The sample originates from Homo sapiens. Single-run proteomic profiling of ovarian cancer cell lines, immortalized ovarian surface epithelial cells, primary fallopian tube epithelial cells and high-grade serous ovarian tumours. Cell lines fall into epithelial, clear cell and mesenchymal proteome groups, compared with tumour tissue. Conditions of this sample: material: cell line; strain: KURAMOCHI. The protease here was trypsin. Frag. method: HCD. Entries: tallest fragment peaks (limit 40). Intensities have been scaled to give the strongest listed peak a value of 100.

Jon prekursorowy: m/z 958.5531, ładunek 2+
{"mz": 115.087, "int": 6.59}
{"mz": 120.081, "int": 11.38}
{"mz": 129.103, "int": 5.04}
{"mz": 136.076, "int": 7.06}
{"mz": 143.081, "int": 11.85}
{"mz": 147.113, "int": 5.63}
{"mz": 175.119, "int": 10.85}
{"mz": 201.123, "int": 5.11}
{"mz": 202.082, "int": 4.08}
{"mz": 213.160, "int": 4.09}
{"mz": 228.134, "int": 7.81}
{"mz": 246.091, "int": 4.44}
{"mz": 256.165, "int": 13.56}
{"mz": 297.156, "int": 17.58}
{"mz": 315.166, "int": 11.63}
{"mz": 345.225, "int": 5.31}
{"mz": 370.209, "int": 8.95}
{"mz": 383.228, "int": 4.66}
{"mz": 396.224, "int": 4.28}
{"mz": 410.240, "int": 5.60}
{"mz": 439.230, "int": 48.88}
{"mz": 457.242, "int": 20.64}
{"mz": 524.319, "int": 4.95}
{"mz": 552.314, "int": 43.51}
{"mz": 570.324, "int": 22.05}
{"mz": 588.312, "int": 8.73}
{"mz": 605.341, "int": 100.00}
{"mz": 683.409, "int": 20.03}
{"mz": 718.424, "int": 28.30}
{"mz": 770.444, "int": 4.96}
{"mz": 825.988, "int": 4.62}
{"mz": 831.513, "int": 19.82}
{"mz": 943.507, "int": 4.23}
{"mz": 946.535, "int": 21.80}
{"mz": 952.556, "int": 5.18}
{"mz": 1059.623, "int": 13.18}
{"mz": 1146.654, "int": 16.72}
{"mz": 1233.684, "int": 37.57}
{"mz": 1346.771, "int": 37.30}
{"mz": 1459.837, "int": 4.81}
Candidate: (carb)-VLNSIISSLDLLPYGLR
Conf.: 0.99
Elemental formula: C87H146N22O26; Theoretical neutral mass: 1915.0779 Da; Mass error: +7.2 ppm; Intensity explained: 90%; Bond coverage: 14 of 16; Order taken from the database: P13-Y14, G15-L16
Labelled peaks:
- 115.087: a1+
- 136.076: Imm-Y
- 143.081: b1+
- 175.119: y1+
- 201.123: internal SI
- 202.082: internal NS
- 228.134: internal LN
- 256.165: b2+
- 297.156: internal LNS-H2O
- 315.166: internal LNS
- 345.225: y3+
- 370.209: b3+
- 439.230: b4-H2O+
- 457.242: b4+
- 552.314: b5-H2O+
- 570.324: b5+
- 588.312: y5-NH3+
- 605.341: y5+
- 683.409: b6+
- 718.424: y6+
- 770.444: b7+
- 831.513: y7+
- 946.535: y8+
- 952.556: b9-H2O+
- 1059.623: y9+
- 1146.654: y10+
- 1233.684: y11+
- 1346.771: y12+